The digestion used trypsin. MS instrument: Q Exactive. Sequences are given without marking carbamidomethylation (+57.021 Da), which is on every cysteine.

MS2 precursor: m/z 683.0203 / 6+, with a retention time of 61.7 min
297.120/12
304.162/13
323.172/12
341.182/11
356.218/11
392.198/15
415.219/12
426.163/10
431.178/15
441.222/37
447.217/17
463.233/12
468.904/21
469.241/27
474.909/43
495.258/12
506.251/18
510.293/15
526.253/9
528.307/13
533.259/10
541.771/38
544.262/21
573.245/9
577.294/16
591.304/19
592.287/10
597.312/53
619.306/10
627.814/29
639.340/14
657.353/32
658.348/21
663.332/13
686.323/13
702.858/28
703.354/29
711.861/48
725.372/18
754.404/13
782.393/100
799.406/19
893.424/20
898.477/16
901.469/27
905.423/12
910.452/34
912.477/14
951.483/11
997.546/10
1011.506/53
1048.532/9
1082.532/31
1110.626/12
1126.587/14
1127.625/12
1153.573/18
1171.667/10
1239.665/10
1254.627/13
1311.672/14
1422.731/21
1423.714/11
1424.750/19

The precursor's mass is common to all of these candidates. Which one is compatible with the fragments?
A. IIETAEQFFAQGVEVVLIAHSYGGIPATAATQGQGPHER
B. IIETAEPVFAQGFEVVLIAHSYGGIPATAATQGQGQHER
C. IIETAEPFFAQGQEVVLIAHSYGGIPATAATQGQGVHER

Select C (IIETAEPFFAQGQEVVLIAHSYGGIPATAATQGQGVHER). Matches among the b and y ions: 5 for A, 7 for B and 26 for C.

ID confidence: confident
Fragment matches:
- 304.16: y2
- 441.22: y3
- 597.31: y5
- 725.37: y6
- 782.39: y7
- 910.45: y8
- 1011.51: y9
- 506.25: y9²⁺
- 1082.53: y10
- 541.77: y10²⁺
- 1153.57: y11
- 577.29: y11²⁺
- 1254.63: y12
- 627.81: y12²⁺
- 663.33: y13²⁺
- 1422.73: y14
- 711.86: y14²⁺
- 474.91: y14³⁺
- 703.35: y21³⁺
- 1423.71: y28²⁺
- 356.22: b3
- 528.31: b5
- 657.35: b6
- 754.40: b7
- 901.47: b8
- 1048.53: b9
- 893.42: y8-NH3
- 447.22: y8-NH3²⁺
- 533.26: y10-NH3²⁺
- 619.31: y12-NH3²⁺
- 702.86: y14-H2O²⁺
- 510.29: b5-H2O
- 639.34: b6-H2O
- 341.18: int PATA
- 392.20: int PFF
- 415.22: int IETA
- 431.18: int ETAE
- 463.23: int PFFA